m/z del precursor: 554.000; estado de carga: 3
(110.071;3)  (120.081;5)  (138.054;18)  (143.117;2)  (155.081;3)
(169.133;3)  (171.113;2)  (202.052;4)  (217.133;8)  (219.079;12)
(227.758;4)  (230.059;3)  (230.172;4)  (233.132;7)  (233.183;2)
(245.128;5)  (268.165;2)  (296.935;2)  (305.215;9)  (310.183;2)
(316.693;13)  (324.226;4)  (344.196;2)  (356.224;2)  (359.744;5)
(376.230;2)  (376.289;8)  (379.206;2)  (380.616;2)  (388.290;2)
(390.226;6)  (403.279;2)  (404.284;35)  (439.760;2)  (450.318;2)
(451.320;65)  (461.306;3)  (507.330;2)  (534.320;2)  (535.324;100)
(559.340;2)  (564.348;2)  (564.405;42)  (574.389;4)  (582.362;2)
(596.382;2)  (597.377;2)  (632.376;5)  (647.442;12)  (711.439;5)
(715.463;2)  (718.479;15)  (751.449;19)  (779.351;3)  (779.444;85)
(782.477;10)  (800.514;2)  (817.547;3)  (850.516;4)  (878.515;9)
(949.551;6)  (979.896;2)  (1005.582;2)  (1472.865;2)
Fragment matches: y1 +K[TMTpro] at 451.320, y2 +I at 564.405, y3 +M[Oxidation] at 711.439, y3(2+) at 356.224, y4 +A at 782.477, b1 +[TMTpro]-V at 404.284, b2 +M at 535.324, b3 +P at 632.376, b4 +F at 779.444, b5 +V at 878.515, b6 +A at 949.551, y3-64 at 647.442, y3-64(2+) at 324.226, y4-64 at 718.479, y5-64 at 817.547, a1 at 376.289, a2 at 507.330, a4 at 751.449, a5 at 850.516, internal-VA-28 at 143.117, internal-VA at 171.113, internal-PF-28 at 217.133, internal-AM[Oxidation] at 219.079, internal-PF at 245.128, internal-PFV at 344.196, immonium F at 120.081, tag ion at 305.215
Match: [TMTpro]-VMPFVAM[Oxidation]IK[TMTpro]
Confidence in the match: high
Calculated mass: 1658.9749 Da | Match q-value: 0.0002 | Protein match: Leucine--tRNA ligase, cytoplasmic (LARS1, Q9P2J5) | Protein positions: 989-997 | Protein's organism: Homo sapiens | Measured neutral mass: 1658.978 Da | Order not fixed by the main ion series: none

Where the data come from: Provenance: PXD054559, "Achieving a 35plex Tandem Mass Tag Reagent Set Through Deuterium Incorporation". Taxonomy: Homo sapiens. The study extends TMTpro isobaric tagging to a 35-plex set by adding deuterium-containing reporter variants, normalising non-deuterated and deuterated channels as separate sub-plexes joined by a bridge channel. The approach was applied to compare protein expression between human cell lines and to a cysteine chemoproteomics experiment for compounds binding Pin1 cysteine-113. Recorded for this sample: material: cells. Proteins were digested with trypsin. Fragmentation mode: HCD.